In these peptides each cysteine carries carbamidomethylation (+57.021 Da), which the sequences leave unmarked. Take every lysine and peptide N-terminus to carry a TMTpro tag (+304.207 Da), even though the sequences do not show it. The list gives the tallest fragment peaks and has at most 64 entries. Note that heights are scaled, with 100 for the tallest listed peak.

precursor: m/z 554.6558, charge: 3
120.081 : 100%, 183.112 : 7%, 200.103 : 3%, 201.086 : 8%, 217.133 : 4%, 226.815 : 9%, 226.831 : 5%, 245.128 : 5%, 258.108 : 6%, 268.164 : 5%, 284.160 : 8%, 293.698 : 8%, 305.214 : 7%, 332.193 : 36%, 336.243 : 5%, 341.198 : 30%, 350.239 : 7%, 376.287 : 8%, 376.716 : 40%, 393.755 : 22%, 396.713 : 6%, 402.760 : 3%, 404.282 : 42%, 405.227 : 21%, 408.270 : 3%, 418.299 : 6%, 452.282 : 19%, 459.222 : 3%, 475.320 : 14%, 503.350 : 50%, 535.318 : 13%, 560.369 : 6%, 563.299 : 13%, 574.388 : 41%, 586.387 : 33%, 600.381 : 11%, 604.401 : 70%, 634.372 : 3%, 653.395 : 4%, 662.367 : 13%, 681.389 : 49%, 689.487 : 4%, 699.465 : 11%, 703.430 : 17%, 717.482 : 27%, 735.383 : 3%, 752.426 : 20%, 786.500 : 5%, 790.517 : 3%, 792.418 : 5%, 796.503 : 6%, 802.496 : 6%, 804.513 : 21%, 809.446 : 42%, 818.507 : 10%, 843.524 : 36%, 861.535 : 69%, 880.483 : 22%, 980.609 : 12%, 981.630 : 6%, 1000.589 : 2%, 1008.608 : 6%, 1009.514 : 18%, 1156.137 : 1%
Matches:
* EEVFGPVVNLVR - highly likely
Mods: only the fixed ones | Molecular formula: C70[13C]7H125N17[15N]2O21 | Precursor mass error: -1.0 ppm | Intensity explained: 14% | Cleavages seen: 4 of 11 | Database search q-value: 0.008 | Observed mass: 1660.946 Da | Order not fixed by the main ion series: E1-E2, F4-G5, P6-V7, V8-R12
Fragment annotation: 120.081 is F immonium, 305.214 is intact tag, 563.299 is b2, 600.381 is y5, 634.372 is a3, 662.367 is b3, 796.503 is y7, 1000.589 is y9

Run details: Digested with trypsin. Measurements were performed with Orbitrap Fusion Lumos as the instrument.